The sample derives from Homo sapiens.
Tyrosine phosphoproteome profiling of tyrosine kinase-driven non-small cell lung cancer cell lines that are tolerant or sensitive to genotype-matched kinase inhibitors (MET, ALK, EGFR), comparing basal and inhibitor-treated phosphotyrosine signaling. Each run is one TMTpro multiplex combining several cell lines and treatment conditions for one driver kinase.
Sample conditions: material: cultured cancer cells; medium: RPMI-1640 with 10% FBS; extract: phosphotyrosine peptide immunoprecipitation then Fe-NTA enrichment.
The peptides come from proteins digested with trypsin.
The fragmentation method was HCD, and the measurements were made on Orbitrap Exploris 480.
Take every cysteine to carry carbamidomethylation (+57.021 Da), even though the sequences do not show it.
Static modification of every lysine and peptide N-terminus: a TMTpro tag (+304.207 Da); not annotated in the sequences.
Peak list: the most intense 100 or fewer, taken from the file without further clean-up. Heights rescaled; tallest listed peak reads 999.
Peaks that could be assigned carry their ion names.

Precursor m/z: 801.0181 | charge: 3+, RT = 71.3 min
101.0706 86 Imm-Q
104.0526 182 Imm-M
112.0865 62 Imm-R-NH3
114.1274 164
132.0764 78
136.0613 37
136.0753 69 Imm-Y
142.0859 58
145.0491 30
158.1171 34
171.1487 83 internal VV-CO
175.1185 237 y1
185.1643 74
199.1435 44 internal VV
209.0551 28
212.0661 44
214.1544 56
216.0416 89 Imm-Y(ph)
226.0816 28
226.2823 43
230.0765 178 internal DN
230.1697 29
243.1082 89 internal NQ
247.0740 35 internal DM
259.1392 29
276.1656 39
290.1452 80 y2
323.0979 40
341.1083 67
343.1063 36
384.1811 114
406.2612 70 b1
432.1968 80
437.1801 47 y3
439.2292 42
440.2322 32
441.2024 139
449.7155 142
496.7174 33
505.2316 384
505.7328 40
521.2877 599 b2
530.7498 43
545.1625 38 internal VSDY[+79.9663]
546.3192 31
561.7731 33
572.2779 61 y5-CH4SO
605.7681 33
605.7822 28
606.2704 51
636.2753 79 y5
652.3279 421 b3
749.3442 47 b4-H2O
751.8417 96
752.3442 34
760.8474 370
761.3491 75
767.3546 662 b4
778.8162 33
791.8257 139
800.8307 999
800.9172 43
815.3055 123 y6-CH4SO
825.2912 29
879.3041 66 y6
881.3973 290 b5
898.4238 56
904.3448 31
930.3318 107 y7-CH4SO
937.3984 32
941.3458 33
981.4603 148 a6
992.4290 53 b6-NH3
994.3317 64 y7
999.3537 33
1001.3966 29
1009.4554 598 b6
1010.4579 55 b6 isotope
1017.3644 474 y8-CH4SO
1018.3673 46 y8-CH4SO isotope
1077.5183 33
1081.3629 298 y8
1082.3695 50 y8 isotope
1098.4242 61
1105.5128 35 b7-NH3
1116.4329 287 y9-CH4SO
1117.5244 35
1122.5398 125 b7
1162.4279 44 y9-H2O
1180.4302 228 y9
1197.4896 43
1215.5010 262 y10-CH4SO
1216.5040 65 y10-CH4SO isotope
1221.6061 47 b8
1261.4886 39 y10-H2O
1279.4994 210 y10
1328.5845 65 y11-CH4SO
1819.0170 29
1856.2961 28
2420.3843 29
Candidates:
  TDMDNQIVVSDY[+79.9663]AQM[+15.9949]DR [very strong]
Chemical formula: C89[13C]7H155N24[15N]2O39PS2; Monoisotopic mass: 2400.0299 Da; Explained intensity: 61%; Bonds covered: 15 of 16; Taxon: Homo sapiens; Precursor neutral mass: 2400.032 Da